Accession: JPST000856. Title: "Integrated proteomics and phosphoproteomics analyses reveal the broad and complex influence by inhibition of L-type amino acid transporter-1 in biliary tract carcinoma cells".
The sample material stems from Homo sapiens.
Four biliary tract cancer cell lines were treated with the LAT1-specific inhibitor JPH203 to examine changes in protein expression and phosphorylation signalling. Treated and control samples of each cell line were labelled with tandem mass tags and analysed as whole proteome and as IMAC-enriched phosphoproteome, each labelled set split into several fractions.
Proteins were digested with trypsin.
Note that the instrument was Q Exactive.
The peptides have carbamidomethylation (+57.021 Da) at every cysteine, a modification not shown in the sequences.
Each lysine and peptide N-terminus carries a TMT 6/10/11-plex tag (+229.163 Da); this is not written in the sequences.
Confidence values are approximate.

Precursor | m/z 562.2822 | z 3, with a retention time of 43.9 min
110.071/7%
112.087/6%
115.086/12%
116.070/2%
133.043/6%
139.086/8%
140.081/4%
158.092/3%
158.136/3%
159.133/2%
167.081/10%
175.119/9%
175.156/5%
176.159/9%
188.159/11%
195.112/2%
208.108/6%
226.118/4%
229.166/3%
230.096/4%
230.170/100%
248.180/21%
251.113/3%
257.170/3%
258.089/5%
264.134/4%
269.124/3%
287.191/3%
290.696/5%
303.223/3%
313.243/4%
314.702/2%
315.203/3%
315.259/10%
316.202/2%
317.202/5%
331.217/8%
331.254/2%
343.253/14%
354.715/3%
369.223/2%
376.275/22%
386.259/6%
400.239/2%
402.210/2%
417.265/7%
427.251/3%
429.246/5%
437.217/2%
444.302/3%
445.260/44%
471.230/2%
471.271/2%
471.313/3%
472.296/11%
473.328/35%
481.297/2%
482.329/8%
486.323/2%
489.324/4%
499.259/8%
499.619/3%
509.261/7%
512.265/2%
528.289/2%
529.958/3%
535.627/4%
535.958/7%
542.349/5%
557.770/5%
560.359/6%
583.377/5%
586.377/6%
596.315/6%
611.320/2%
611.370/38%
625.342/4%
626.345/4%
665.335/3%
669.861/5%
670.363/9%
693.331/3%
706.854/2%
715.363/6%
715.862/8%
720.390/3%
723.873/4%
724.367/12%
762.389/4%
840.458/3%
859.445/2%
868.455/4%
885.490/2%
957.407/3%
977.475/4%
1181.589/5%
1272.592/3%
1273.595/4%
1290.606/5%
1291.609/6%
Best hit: IERPCCS[Phospho]PK
Probability: 0.99
PTMs: phosphorylation on S7; Chemical formula: C62[13C]8H120N17[15N]2O22PS2; Error: +0.3 ppm; Explained intensity: 37%; Backbone bonds with an ion: 5 of 8; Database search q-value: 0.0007
Peak annotations: R-NH3 immonium at 112.087, C(cam) immonium at 133.043, cleaved tag at 230.170, b3 2+ at 314.702, a1 at 315.259, b1 at 343.253, b4-NH3 2+ at 354.715, y1 at 376.275, a2 at 444.302, b2 at 472.296, y2 at 473.328, y3-H3PO4 at 542.349, b7-H3PO4 2+ at 557.770, b3-NH3 at 611.370, b5-NH3 at 868.455